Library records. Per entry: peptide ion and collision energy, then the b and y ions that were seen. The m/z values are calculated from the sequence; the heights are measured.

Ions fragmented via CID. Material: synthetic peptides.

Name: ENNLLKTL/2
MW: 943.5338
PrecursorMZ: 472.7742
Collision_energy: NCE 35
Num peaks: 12
233.150 36 y2
244.093 6 b2
351.231 2 y6^2
358.136 6 b3
361.245 100 y3
407.227 14 b7^2
408.253 7 y7^2
584.304 21 b5
587.413 12 y5
701.456 11 y6
712.399 11 b6
813.446 13 b7

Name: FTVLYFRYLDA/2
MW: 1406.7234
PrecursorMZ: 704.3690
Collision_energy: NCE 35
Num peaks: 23
205.082 2 y2
249.123 3 b2
318.166 2 y3
348.192 4 b3
461.276 10 b4
464.258 3 b7^2
474.235 2 y7^2
481.229 7 y4
545.790 16 b8^2
580.311 10 y9^2
602.332 29 b9^2
624.339 21 b5
630.835 3 y10^2
637.330 21 y5
659.845 100 b10^2
771.408 5 b6
784.399 32 y6
927.509 13 b7
947.462 38 y7
1060.546 13 y8
1090.572 14 b8
1159.615 9 y9
1203.656 33 b9

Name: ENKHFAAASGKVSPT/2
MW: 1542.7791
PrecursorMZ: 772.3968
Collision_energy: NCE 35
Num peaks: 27
217.118 12 y2
304.150 19 y3
372.188 12 b3
531.314 12 y5
571.291 6 b11^2
586.807 31 y12^2
588.335 31 y6
620.825 19 b12^2
650.854 38 y13^2
656.315 44 b5
664.341 100 b13^2
675.367 56 y7
707.875 50 y14^2
712.868 38 b14^2
727.352 25 b6
746.404 69 y8
798.389 25 b7
817.441 56 y9
869.426 38 b8
888.479 75 y10
956.458 31 b9
1013.480 6 b10
1035.547 81 y11
1141.575 25 b11
1172.606 100 y12
1240.643 38 b12
1327.675 75 b13

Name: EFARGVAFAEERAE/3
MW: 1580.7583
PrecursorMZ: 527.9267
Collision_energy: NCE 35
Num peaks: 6
330.677 3 b6^2
504.241 14 y4
539.762 100 y10^2
617.812 9 y11^2
653.331 6 y12^2
704.321 1 y6

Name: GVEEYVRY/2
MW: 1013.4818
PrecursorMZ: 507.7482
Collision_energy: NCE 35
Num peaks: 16
157.097 16 b2
182.081 41 y1
286.140 16 b3
300.661 3 y4^2
338.182 100 y2
415.182 26 b4
417.211 58 b7^2
429.703 87 y6^2
437.251 65 y3
479.237 7 y7^2
578.246 35 b5
600.314 64 y4
677.314 44 b6
729.357 58 y5
833.415 93 b7
858.399 61 y6

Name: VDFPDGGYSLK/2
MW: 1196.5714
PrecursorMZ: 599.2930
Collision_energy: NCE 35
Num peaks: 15
215.103 6 b2
347.229 2 y3
362.171 16 b3
418.711 11 y8^2
459.224 2 b4
492.245 100 y9^2
567.314 2 y5
574.251 2 b5
624.335 5 y6
739.362 10 y7
836.415 86 y8
851.357 1 b8
983.483 17 y9
1051.473 1 b10
1098.510 3 y10

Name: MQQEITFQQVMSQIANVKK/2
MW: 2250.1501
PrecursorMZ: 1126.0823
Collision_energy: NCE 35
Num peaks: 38
374.276 2 y3
388.165 3 b3
488.319 7 y4
517.208 9 b4
559.356 14 y5
630.292 7 b5
672.440 10 y6
687.382 1 y12^2
731.339 4 b6
760.916 2 y13^2
800.499 6 y7
811.440 3 y14^2
867.982 4 y15^2
878.408 6 b7
887.531 29 y8
932.503 7 y16^2
996.533 13 y17^2
1006.466 6 b8
1018.571 100 y9
1053.030 5 b18^2
1060.562 7 y18^2
1117.640 22 y10
1134.525 3 b9
1233.593 11 b10
1245.698 35 y11
1364.634 7 b11
1373.757 33 y12
1451.666 3 b12
1520.825 33 y13
1579.724 3 b13
1621.873 57 y14
1692.808 5 b14
1734.957 12 y15
1763.845 3 b15
1864.000 4 y16
1877.888 2 b16
1976.957 5 b17
1992.058 2 y17